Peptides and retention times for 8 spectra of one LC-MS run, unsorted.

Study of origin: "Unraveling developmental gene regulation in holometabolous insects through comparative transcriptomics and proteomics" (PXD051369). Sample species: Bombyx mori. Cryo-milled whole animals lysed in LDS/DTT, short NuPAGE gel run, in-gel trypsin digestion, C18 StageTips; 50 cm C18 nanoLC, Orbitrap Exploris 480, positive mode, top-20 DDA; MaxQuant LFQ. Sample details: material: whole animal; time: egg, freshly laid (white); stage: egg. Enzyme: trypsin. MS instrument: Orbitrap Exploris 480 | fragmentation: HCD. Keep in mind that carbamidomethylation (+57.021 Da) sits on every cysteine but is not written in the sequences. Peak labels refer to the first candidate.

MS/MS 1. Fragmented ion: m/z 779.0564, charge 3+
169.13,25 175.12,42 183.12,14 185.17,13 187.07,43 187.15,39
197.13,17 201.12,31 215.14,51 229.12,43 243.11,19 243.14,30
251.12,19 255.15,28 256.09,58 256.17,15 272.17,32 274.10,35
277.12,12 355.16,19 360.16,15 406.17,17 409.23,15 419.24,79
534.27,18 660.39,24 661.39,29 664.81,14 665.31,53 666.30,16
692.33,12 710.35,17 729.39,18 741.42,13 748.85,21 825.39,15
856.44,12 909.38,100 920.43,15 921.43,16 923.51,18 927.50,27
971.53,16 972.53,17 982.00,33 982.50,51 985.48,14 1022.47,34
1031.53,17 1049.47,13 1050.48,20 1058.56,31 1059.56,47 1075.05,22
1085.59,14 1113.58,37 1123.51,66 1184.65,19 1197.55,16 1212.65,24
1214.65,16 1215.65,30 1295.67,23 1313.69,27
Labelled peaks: 175.12 = y1; 272.17 = y2; 419.24 = y3; 534.27 = y4; 665.31 = y5; 909.38 = y7; 1022.47 = y8; 1123.51 = y9; 982.00 = y16^2+; 1031.53 = y17^2+; 1075.05 = y18^2+; 187.07 = b2; 274.10 = b3; 729.39 = b7; 927.50 = b9; 1113.58 = b10; 1212.65 = b11; 1313.69 = b12; 255.15 = y2-NH3; 256.09 = b3-H2O; 355.16 = b4-H2O; 1295.67 = b12-H2O; 1085.59 = a10; 1184.65 = a11; 183.12 = VT-H2O internal; 187.15 = TI-CO internal; 197.13 = TI-H2O internal; 201.12 = VT internal; 215.14 = TI internal; 243.14 = IE internal; 360.16 = DFP internal; 982.50 = y16^2+ 13C
Ranking:
  DASVTVRPTWVTIEDMDFPR | almost certain, 99%
RT (min): 110.4

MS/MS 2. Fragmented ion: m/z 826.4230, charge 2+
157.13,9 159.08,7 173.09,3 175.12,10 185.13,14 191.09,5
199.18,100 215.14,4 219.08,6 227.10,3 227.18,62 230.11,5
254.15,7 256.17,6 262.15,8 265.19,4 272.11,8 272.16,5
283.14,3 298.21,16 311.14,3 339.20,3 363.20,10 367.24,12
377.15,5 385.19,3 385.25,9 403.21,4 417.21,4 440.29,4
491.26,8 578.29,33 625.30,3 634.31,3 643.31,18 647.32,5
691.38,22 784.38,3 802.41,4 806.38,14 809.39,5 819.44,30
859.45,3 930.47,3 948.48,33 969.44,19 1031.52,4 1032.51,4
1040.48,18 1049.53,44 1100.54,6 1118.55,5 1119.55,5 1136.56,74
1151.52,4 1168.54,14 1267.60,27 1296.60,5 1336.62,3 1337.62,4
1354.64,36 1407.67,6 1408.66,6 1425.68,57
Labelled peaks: 175.12 = y1; 262.15 = y2; 363.20 = y3; 491.26 = y4; 578.29 = y5; 691.38 = y6; 819.44 = y7; 948.48 = y8; 1049.53 = y9; 1136.56 = y10; 1267.60 = y11; 634.31 = y11^2+; 1354.64 = y12; 1425.68 = y13; 227.18 = b2; 298.21 = b3; 385.25 = b4; 802.41 = y7-NH3; 930.47 = y8-H2O; 1031.52 = y9-H2O; 1032.51 = y9-NH3; 1118.55 = y10-H2O; 625.30 = y11-H2O^2+; 1336.62 = y12-H2O; 1337.62 = y12-NH3; 1407.67 = y13-H2O; 367.24 = b4-H2O; 199.18 = a2; 157.13 = IA-CO internal; 159.08 = AS internal; 185.13 = IA internal; 191.09 = SM-CO internal; 219.08 = SM internal; 230.11 = QT internal; 254.15 = IAS-H2O internal; 272.16 = IAS internal; 377.15 = ASMS internal; 403.21 = IASM internal; 1119.55 = y10-H2O 13C; 1408.66 = y13-H2O 13C
Ranking:
  LIASMSTEQLSQTSR | almost certain, 99%
RT (min): 66.6

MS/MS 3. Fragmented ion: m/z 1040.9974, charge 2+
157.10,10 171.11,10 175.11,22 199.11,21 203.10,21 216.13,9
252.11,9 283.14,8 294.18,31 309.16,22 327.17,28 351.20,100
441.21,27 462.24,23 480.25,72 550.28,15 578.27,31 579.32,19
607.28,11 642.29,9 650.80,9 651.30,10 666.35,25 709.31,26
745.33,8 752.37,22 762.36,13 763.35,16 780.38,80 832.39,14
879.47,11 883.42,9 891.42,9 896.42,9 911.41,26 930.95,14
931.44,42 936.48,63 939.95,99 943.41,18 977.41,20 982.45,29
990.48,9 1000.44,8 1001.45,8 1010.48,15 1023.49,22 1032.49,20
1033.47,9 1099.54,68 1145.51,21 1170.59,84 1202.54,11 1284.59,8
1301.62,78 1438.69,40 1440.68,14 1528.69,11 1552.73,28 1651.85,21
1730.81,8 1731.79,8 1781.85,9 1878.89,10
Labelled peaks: 294.18 = y2; 351.20 = y3; 480.25 = y4; 579.32 = y5; 666.35 = y6; 879.47 = y8; 936.48 = y9; 1099.54 = y10; 550.28 = y10^2+; 1170.59 = y11; 1301.62 = y12; 1438.69 = y13; 1552.73 = y14; 1781.85 = y16; 891.42 = y16^2+; 1878.89 = y17; 939.95 = y17^2+; 990.48 = y18^2+; 203.10 = b2; 780.38 = b7; 911.41 = b8; 982.45 = b9; 1145.51 = b10; 1202.54 = b11; 651.30 = b12^2+; 462.24 = y4-H2O; 832.39 = y15-NH3^2+; 930.95 = y17-H2O^2+; 931.44 = y17-NH3^2+; 762.36 = b7-H2O; 1284.59 = b12-NH3; 175.11 = a2; 752.37 = a7; 883.42 = a8; 1032.49 = p-NH3^2+; 157.10 = GV internal; 171.11 = TP-CO internal; 199.11 = TP internal; 252.11 = NH internal; 309.16 = PTQ-H2O internal; 327.17 = PTQ internal; 441.21 = PTQN internal; 578.27 = PTQNH internal; 709.31 = PTQNHM internal
Ranking:
  TTPTQNHMAYGVNSVEGFK | almost certain, 99%
RT (min): 67.9

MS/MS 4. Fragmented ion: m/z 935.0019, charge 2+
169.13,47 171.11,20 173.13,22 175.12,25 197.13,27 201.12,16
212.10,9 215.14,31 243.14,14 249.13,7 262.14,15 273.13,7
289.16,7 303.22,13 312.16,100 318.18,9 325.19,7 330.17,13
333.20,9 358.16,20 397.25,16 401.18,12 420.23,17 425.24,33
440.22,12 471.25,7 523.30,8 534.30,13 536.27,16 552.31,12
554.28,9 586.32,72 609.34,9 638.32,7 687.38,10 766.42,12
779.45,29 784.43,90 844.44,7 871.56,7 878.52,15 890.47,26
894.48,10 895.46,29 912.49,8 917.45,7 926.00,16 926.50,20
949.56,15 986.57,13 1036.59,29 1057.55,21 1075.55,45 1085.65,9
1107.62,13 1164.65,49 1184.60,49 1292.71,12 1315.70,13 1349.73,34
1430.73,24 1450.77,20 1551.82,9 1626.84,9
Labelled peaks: 175.12 = y1; 609.34 = y5; 779.45 = y7; 878.52 = y8; 949.56 = y9; 1036.59 = y10; 1107.62 = y11; 1164.65 = y12; 1292.71 = y13; 1349.73 = y14; 1450.77 = y15; 1551.82 = y16; 171.11 = b2; 318.18 = b3; 420.23 = y3-NH3; 890.47 = y18-H2O^2+; 926.00 = p-H2O^2+; 926.50 = p-NH3^2+
Ranking:
  AVFTTGQGASAVGLTAYVR | almost certain, 99%
RT (min): 97.4

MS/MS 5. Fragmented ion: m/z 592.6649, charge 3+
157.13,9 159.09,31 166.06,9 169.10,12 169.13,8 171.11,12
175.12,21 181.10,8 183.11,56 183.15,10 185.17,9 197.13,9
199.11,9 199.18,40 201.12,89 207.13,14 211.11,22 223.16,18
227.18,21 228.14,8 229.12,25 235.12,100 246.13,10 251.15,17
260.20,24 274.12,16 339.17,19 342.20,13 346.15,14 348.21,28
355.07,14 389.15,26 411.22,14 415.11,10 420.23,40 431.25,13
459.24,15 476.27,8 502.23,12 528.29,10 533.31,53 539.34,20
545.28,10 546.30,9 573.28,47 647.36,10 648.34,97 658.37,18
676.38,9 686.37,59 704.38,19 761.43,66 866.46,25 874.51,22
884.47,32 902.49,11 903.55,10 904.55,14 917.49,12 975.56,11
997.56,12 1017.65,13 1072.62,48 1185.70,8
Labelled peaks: 260.20 = y2; 420.23 = y3; 533.31 = y4; 648.34 = y5; 761.43 = y6; 874.51 = y7; 975.56 = y8; 1072.62 = y9; 1185.70 = y10; 229.12 = b2; 704.38 = b6; 902.49 = b8; 528.29 = y9-NH3^2+; 211.11 = b2-H2O; 339.17 = b3-H2O; 573.28 = b5-H2O; 686.37 = b6-H2O; 884.47 = b8-H2O; 997.56 = b9-H2O; 201.12 = a2; 676.38 = a6; 171.11 = PT-CO internal; 181.10 = PT-H2O internal; 199.11 = PT internal; 199.18 = II-CO internal; 207.13 = PH-CO internal; 223.16 = HI-CO internal; 227.18 = II internal; 228.14 = VQ internal; 235.12 = PH internal; 251.15 = HI internal; 274.12 = LC internal; 342.20 = IID internal; 348.21 = PHI internal; 389.15 = DLC internal
Ranking:
  EVQPHIPTIIDLCLK | almost certain, 99%
RT (min): 108.7

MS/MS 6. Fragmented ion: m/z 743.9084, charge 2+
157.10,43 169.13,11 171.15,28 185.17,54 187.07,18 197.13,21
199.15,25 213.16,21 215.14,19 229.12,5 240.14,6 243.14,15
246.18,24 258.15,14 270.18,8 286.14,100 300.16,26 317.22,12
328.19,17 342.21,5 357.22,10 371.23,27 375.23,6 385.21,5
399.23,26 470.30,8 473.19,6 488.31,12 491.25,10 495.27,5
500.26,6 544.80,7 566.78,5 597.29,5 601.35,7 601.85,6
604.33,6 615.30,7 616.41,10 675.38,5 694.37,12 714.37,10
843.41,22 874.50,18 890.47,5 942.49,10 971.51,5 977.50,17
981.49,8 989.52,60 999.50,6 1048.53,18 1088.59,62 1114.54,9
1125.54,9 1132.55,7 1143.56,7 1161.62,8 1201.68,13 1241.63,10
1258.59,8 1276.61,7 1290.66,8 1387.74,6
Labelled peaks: 246.18 = y2; 375.23 = y3; 488.31 = y4; 616.41 = y5; 874.50 = y7; 989.52 = y8; 495.27 = y8^2+; 1088.59 = y9; 544.80 = y9^2+; 1201.68 = y10; 1387.74 = y12; 694.37 = y12^2+; 157.10 = b2; 286.14 = b3; 399.23 = b4; 999.50 = b9; 500.26 = b9^2+; 1241.63 = b11; 357.22 = y3-H2O; 470.30 = y4-H2O; 971.51 = y8-H2O; 981.49 = b9-H2O; 491.25 = b9-H2O^2+; 258.15 = a3; 371.23 = a4; 185.17 = IV-CO internal; 187.07 = GE internal; 213.16 = IV internal; 215.14 = EI-CO internal; 229.12 = EV internal; 243.14 = EI internal; 300.16 = GEI internal; 328.19 = IVD internal; 342.21 = EIV internal; 473.19 = VDEE internal
Ranking:
  VGEIVDEEKLEVK | almost certain, 99%
RT (min): 65.1

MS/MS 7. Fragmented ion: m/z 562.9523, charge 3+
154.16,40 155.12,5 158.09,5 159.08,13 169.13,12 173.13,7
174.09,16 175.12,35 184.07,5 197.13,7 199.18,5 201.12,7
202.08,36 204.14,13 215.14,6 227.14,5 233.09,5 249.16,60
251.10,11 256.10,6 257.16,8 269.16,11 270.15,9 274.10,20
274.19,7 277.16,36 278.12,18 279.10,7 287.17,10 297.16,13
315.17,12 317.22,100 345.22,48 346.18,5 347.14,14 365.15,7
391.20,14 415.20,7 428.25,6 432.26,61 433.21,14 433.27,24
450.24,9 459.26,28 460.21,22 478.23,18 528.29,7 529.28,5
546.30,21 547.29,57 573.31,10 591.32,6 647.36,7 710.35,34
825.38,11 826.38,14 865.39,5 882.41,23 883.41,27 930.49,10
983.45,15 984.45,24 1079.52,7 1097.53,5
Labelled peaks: 175.12 = y1; 274.19 = y2; 432.26 = y4; 547.29 = y5; 710.35 = y6; 825.38 = y7; 882.41 = y8; 983.45 = y9; 277.16 = b2; 391.20 = b3; 478.23 = b4; 591.32 = b5; 158.09 = y1-NH3; 257.16 = y2-NH3; 529.28 = y5-H2O; 573.31 = b5-H2O; 249.16 = a2; 450.24 = a4; 159.08 = TG internal; 173.13 = SI-CO internal; 174.09 = NS-CO internal; 184.07 = NS-H2O internal; 197.13 = LT-H2O internal; 201.12 = SI internal; 202.08 = NS internal; 215.14 = LT internal; 251.10 = DY-CO internal; 256.10 = TGD-H2O internal; 274.10 = TGD internal; 278.12 = YN internal; 279.10 = DY internal; 297.16 = NSI-H2O internal; 315.17 = NSI internal; 347.14 = YNS-H2O internal; 365.15 = YNS internal; 428.25 = NSIL internal
Ranking:
  LYNSILTGDYDSAVR | almost certain, 99%
RT (min): 88.7

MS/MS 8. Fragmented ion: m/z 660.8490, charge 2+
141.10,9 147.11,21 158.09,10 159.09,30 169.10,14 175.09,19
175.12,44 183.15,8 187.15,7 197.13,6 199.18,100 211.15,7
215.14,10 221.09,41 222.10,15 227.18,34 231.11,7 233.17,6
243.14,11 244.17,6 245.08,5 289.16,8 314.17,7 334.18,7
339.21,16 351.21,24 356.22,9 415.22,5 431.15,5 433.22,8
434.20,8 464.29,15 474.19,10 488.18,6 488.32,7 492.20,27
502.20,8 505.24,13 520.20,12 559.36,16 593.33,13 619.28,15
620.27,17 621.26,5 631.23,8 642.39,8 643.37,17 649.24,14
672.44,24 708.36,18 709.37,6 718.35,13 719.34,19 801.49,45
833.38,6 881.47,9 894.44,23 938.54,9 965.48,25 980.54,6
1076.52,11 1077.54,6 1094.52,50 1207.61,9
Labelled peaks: 147.11 = y1; 351.21 = y3; 464.29 = y4; 593.33 = y5; 708.36 = y6; 894.44 = y7; 965.48 = y8; 1094.52 = y9; 1207.61 = y10; 227.18 = b2; 356.22 = b3; 334.18 = y3-NH3; 1076.52 = y9-H2O; 199.18 = a2; 314.17 = IEA internal; 502.20 = EAWD internal; 159.09 = immonium W
Ranking:
  IIEAWDEIGFK | almost certain, 99%
RT (min): 104.1